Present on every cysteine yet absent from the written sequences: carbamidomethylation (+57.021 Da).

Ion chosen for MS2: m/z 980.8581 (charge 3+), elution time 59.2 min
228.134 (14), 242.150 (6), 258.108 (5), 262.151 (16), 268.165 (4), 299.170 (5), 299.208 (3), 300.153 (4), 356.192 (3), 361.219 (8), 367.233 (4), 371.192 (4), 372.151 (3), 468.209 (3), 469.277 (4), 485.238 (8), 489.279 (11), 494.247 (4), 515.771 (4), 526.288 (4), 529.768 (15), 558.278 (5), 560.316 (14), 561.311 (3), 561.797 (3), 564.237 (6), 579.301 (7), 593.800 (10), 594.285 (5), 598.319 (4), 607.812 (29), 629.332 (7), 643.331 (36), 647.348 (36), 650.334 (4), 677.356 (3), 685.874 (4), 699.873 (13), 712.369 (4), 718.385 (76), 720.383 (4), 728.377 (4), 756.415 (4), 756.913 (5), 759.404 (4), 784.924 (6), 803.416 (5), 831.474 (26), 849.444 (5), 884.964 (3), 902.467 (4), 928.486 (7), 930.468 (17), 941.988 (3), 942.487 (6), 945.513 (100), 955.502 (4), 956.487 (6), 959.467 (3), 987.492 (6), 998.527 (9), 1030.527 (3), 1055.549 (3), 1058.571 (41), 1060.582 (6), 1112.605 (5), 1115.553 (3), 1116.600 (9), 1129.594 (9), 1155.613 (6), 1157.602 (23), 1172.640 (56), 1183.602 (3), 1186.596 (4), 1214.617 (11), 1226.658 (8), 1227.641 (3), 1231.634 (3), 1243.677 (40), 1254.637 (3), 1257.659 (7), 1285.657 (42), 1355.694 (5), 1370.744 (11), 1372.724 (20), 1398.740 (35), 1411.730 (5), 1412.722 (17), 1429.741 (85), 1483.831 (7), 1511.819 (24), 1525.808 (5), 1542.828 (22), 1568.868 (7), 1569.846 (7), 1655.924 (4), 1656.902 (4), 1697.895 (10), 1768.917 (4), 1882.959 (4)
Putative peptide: YEDRPGIVGAVGALLGEANINIASAQVSR (confidence 99%)
Mods: none; Molecular formula: C127H210N38O42; Precursor error: +2.0 ppm; Species: Frankia alni; Order not fixed by the main ion series: Y1-R4, P5-V8, S28-R29
Fragment ions:
m/z 228.13: NI internal
m/z 242.15: GAL internal
m/z 258.11: GEA internal
m/z 262.15: y2
m/z 268.17: PGI internal
m/z 299.17: ANI internal
m/z 300.15: LGE internal
m/z 361.22: y3
m/z 367.23: PGIV internal
m/z 371.19: LGEA internal
m/z 372.15: GEAN internal
m/z 489.28: y4
m/z 494.25: b9++
m/z 529.77: b10++
m/z 560.32: y5
m/z 564.24: b4
m/z 579.30: b11++
m/z 607.81: b12++
m/z 629.33: y6-H2O
m/z 643.33: b13++
m/z 647.35: y6
m/z 699.87: b14++
m/z 718.39: y7
m/z 756.42: b15++
m/z 756.91: b15++ isotope
m/z 784.92: b16++
m/z 831.47: y8
m/z 849.44: b17++
m/z 884.96: b18++
m/z 928.49: y9-NH3
m/z 930.47: b8
m/z 941.99: b19++
m/z 942.49: b19++ isotope
m/z 945.51: y9
m/z 987.49: b9
m/z 998.53: b20++
m/z 1055.55: b21++
m/z 1129.59: a11
m/z 1155.61: y11-NH3
m/z 1157.60: b11
m/z 1172.64: y11
m/z 1214.62: b12
m/z 1226.66: b25++
m/z 1243.68: y12
m/z 1257.66: a13
m/z 1285.66: b13
m/z 1355.69: y13-NH3
m/z 1370.74: a14
m/z 1372.72: y13
m/z 1398.74: b14
m/z 1411.73: y14-H2O
m/z 1412.72: y14-NH3
m/z 1429.74: y14
m/z 1483.83: a15
m/z 1511.82: b15
m/z 1525.81: y15-NH3
m/z 1542.83: y15
m/z 1655.92: y16
m/z 1697.90: b17
m/z 1768.92: b18
m/z 1882.96: b19

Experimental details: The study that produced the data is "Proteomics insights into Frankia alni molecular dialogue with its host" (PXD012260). The biological material was derived from Frankia alni ACN14a. Experimental condition: strain: ACN14a. Protease used: trypsin. Data acquired on Q Exactive.